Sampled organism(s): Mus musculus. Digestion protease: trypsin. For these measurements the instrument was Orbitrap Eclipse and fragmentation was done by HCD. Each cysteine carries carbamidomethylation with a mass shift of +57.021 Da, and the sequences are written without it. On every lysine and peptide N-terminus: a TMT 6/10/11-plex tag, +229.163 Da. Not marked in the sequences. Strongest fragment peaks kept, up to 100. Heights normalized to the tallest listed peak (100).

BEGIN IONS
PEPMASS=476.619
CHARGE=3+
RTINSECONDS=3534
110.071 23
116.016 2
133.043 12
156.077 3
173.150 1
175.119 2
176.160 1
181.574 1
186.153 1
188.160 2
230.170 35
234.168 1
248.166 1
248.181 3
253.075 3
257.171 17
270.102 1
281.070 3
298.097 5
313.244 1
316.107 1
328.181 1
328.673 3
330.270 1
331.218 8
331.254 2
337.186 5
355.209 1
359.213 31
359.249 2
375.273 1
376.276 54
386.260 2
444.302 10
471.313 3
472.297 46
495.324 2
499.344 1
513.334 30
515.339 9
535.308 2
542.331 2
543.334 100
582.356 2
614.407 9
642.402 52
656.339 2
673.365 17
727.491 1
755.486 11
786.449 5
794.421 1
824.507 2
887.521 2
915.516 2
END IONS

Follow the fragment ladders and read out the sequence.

Given a precursor m/z of 476.619 and a charge of 3+, the neutral mass equals 1426.835 Da.

y series, read from the C-terminus, beginning at water plus a proton (19.018):
y1 376.276: +357.258 = K(+229.16)
y2 513.334: +137.058 = H
y3 673.365: +160.031 = C(+57.02)
y4 786.449: +113.084 = L/I
How far from the last y ion to MH+? 641.39 = unidentified residues

From the N-terminus, the b series, with one proton (1.007) as its origin:
b1 359.213: +358.206 = E with the terminal +229.16
b2 472.297: +113.084 = L/I
b3 543.334: +71.037 = A
b4 642.402: +99.068 = V
b5 755.486: +113.084 = L/I
b6 915.516: +160.030 = C(+57.02)
MH+ - H2O - last b ion: 494.32 = maybe H + K(+229.16); order not shown

Result: EIAVLCHK, 1426.837 Da (calculated). Note that the steps do not separate L from I.

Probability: 99%
Labelled peaks: H immonium at 110.071, C(cam) immonium at 133.043, tag ion at 230.170, y2++ at 257.171, int. CH-CO at 270.102, int. CH at 298.097, y3-NH3++ at 328.673, a1+ at 331.218, y3++ at 337.186, b1+ at 359.213, y1-NH3+ at 359.249, y1+ at 376.276, a2+ at 444.302, b2+ at 472.297, y2-H2O+ at 495.324, y2+ at 513.334, a3+ at 515.339, b3+ at 543.334, a4+ at 614.407, b4+ at 642.402, y3-NH3+ at 656.339, y3+ at 673.365, a5+ at 727.491, b5+ at 755.486, y4+ at 786.449, a6+ at 887.521, b6+ at 915.516